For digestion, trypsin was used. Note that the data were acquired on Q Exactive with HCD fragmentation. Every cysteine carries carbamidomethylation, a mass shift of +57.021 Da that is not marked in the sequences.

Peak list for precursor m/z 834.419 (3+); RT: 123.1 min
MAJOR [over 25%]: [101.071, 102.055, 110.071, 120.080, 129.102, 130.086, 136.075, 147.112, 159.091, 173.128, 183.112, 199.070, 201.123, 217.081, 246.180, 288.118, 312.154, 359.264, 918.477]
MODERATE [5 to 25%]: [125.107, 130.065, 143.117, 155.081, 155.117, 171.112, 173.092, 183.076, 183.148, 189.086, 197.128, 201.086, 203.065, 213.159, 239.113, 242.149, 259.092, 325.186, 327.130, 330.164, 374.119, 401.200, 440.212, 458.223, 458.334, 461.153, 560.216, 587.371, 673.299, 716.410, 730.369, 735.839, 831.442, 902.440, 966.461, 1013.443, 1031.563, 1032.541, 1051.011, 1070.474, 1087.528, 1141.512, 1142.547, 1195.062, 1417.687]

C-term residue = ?
K = lysine.

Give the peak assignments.
147.112: y1 | 246.180: y2 | 359.264: y3 | 458.334: y4 | 587.371: y5 | 716.410: y6 | 831.442: y7 | 918.477: y8 | 1031.563: y9 | 1051.011: y18^2 | 201.123: b2 | 330.164: b3 | 401.200: b4 | 458.223: b5 | 735.839: b13^2 | 129.102: y1-H2O | 130.086: y1-NH3 | 1142.547: y20-NH3^2 | 183.112: b2-H2O | 312.154: b3-H2O | 440.212: b5-H2O | 1013.443: b18-H2O^2 | 173.128: a2 | 143.117: int(GI-CO) | 171.112: int(GI) | 173.092: int(EA-CO) | 183.076: int(EA-H2O) | 189.086: int(SE-CO) | 199.070: int(SE-H2O) | 201.086: int(EA) | 203.065: int(SD) | 213.159: int(VL) | 217.081: int(SE) | 239.113: int(TH) | 242.149: int(QL) | 259.092: int(EE) | 288.118: int(SEA) | 374.119: int(DEE) | 461.153: int(SDEE) | 101.071: immonium Q | 102.055: immonium E | 110.071: immonium H | 120.080: immonium F

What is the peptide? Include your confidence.
LSEAGIETHFEQQLSDEEVLVK
ID confidence: very high

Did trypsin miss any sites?
No missed cleavages.